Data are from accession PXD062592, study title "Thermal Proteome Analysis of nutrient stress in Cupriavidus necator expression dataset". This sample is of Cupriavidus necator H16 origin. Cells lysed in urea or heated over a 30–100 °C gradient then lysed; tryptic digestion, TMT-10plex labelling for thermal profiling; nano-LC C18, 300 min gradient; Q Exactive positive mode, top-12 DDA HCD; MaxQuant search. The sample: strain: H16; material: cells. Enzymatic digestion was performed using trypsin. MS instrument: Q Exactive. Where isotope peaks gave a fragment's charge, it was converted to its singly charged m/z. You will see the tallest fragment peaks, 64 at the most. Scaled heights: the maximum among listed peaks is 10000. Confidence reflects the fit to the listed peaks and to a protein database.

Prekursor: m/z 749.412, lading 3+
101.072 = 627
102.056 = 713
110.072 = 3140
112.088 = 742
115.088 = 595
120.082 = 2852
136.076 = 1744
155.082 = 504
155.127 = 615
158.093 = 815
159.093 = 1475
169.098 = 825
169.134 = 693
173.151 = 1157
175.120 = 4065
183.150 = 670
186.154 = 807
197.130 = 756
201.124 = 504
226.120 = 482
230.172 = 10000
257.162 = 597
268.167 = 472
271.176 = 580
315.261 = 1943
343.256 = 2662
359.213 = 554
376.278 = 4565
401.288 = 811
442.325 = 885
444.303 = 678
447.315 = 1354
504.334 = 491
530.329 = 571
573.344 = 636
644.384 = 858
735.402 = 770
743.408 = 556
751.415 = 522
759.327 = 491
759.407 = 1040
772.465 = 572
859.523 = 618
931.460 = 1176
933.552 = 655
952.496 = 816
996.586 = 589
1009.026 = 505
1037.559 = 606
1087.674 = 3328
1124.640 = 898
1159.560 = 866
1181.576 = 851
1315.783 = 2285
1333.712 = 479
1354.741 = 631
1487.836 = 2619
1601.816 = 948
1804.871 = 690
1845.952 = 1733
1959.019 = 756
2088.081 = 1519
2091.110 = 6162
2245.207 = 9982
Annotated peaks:
102.056,imm(E)
112.088,imm(R-NH3)
158.093,y1-NH3
175.120,y1
230.172,cleaved tag
271.176,y2-NH3
315.261,a1
343.256,b1
401.288,y3
444.303,b2
530.329,y4
573.344,b3
644.384,b4
735.402,y11-H2O²⁺
743.408,prec-H2O³⁺
759.407,b5
931.460,b7
952.496,y15²⁺
1087.674,y7
1159.560,b9
1315.783,y9
1487.836,y11
1845.952,b13
1959.019,b14
ID: [+229.1629]-LTEADGDLDK[+229.1629]AEELLR (very high)
Monoisotopic mass: 2245.2207 Da
Share of listed intensity explained: 44%
Bond coverage: 11 of 15
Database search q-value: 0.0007
Protein's organism: Cupriavidus necator
Residues the ladder does not order: G6-D7, L8-D9, K10-E12